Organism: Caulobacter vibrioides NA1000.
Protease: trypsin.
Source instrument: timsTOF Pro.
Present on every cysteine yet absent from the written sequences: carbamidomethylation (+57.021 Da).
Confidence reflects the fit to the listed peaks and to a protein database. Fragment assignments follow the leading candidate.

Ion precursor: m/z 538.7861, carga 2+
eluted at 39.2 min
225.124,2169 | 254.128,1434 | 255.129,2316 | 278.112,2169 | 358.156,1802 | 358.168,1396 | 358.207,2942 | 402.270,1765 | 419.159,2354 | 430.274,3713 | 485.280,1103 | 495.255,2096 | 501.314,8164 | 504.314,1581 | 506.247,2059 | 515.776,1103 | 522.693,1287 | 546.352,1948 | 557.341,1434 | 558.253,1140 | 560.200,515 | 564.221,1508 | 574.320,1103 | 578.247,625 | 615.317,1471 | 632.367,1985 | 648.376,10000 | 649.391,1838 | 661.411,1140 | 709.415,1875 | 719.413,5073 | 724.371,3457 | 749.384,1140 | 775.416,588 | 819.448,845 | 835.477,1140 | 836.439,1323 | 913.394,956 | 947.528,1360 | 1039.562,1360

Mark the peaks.
y4 430.27
y5 +A 501.31
y6 +F 648.38
y7 +A 719.41
y9 +DL 947.53
b3 +EDL 358.16
b5-H2O 558.25

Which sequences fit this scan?
EDLAFAAALR, probability 99%

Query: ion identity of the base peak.
m/z 648.376 = y6; the last 6 residues (FAAALR), charge 1+.

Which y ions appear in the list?
y4, y5, y6, y7 and y9.